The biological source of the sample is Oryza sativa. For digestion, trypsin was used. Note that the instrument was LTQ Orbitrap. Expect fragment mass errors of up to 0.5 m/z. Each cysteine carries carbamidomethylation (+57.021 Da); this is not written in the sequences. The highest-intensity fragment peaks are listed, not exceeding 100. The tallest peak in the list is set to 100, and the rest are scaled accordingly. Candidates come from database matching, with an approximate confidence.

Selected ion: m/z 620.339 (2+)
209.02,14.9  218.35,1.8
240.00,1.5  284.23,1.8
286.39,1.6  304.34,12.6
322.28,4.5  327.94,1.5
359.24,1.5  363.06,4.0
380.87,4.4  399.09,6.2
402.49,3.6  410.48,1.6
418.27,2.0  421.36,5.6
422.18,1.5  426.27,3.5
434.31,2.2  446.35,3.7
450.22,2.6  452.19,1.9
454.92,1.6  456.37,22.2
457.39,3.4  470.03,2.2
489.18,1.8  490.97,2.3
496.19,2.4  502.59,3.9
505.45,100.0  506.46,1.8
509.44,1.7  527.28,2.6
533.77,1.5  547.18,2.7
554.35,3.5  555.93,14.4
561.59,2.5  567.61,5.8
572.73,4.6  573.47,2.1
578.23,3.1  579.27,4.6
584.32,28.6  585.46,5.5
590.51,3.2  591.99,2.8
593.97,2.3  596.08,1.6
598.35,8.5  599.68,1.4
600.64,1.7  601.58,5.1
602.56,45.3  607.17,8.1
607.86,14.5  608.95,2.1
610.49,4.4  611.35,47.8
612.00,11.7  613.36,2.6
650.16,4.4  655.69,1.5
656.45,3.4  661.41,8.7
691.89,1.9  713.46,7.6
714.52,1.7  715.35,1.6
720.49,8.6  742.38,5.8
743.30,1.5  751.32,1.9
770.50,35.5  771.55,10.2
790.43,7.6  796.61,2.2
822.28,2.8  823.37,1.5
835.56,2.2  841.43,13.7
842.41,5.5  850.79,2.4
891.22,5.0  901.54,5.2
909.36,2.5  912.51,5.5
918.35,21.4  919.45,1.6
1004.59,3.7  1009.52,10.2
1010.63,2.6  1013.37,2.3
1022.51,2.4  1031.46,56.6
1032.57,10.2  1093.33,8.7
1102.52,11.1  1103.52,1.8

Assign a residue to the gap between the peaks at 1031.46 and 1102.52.
The difference is 71.06, which corresponds to alanine (A), residue mass 71.04.

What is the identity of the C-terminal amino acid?
Lysine, symbol K.

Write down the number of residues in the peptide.
The peptide is 12 residues long.

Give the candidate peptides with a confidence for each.
HAIQEATASLAK
Estimated confidence: almost certain
Next best: -

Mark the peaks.
418.27 = y4; 661.41 = y7; 790.43 = y8; 918.35 = y9; 1031.46 = y10; 1102.52 = y11; 209.02 = b2; 450.22 = b4; 579.27 = b5; 650.16 = b6; 822.28 = b8; 909.36 = b9; 1022.51 = b10; 1093.33 = b11; 611.35 = precursor-H2O++; 823.37 = b8 isotope; 919.45 = y9 isotope; 1032.57 = y10 isotope; 1103.52 = y11 isotope

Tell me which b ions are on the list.
b2, b4, b5, b6, b8, b9, b10 and b11.

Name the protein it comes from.
HECT-type E3 ubiquitin transferase (OsJ_35924, B9GCX0), residues 2008 to 2019.

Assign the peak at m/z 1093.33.
m/z 1093.33: b11, the first 11 residues (HAIQEATASLA), charge 1+.

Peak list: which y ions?
y4, y7, y8, y9, y10 and y11.